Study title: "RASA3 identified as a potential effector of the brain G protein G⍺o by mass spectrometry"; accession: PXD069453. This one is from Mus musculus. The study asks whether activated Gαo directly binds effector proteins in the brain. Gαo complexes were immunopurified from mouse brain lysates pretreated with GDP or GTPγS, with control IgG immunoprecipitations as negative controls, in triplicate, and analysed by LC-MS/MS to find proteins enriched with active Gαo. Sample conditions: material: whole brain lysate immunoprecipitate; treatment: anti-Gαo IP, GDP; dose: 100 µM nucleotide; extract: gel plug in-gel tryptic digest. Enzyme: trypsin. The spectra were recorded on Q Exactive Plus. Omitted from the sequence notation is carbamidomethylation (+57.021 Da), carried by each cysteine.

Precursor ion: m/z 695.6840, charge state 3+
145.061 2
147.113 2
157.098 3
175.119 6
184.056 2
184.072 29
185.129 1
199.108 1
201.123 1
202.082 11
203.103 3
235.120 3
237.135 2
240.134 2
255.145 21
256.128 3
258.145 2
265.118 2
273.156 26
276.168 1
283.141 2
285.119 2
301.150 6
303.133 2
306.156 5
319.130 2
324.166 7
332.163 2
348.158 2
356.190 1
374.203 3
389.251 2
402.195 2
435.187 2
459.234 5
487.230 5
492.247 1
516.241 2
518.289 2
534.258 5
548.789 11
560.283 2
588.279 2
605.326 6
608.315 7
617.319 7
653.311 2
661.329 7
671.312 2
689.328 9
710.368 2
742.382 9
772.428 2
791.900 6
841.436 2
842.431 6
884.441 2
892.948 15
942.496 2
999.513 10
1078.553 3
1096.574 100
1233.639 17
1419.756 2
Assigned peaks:
175.119	y1 +R
276.168	y2 +T
389.251	y3 +L
518.289	y4 +E
605.326	y5 +S
742.382	y6 +H
942.496	y8 +TV
999.513	y9 +G
1096.574	y10 +P
548.789	y10^2+
1233.639	y11 +H
617.319	y11^2+
710.368	y13^2+ +SV
791.900	y14^2+ +Y
842.431	y15^2+ +T
892.948	y16^2+ +T
145.061	b2 +GS
202.082	b3 +G
301.150	b4 +V
402.195	b5 +T
1078.553	y10-H2O
608.315	y11-H2O^2+
884.441	y16-NH3^2+
184.072	b3-H2O
283.141	b4-H2O
273.156	a4
374.203	a5
157.098	internal-GV
201.123	internal-VT
203.103	internal-TT
235.120	internal-HP
237.135	internal-VH
240.134	internal-GVT-H2O
256.128	internal-PGT
258.145	internal-GVT
265.118	internal-TY
306.156	internal-SVH-H2O
324.166	internal-SVH
487.230	internal-YSVH
Top candidate: GSGVTTYSVHPGTVHSELTR
Reliability: near certain, 99%
Modifications: none
Share of listed intensity explained: 80%
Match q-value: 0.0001